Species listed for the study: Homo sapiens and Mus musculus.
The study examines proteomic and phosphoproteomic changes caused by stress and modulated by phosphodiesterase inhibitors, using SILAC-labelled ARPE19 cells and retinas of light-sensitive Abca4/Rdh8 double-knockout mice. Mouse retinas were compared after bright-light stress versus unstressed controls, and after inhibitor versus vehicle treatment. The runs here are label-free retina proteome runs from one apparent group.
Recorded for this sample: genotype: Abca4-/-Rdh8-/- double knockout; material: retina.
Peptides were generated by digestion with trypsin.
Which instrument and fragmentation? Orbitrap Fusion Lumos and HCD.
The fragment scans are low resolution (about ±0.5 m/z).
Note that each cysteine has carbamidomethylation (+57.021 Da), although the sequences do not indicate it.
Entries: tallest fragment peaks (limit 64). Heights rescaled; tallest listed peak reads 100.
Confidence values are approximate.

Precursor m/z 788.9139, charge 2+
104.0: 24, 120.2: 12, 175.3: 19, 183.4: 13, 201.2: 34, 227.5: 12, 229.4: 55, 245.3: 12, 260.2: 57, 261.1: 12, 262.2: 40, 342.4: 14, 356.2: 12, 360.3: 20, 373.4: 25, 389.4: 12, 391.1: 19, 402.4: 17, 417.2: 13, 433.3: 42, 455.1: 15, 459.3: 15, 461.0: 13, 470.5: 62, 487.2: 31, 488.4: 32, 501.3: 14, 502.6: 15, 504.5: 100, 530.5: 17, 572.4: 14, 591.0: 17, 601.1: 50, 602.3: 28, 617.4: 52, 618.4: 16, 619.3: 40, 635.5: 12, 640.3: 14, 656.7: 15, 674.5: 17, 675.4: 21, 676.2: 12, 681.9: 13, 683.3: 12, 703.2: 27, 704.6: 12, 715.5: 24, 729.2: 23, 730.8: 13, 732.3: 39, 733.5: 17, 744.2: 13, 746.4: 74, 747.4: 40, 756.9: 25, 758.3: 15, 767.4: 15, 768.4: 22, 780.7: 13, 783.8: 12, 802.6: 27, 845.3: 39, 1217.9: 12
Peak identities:
  175.3 y1
  262.2 y2
  433.3 y3
  504.5 y4
  617.4 y5
  746.4 y6
  845.3 y7
  1217.9 y10
  229.4 b2
  360.3 b3
  488.4 b4
  619.3 b5
  732.3 b6
  342.4 b3-H2O
  201.2 a2
  104.0 imm. M
  618.4 y5+i
  747.4 y6+i
Call: EVMQMLVELAK[Carbamyl]SR
How sure: 0.90
Modifications: carbamylation on K11; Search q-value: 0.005; Stretches of unproven order: E1-V2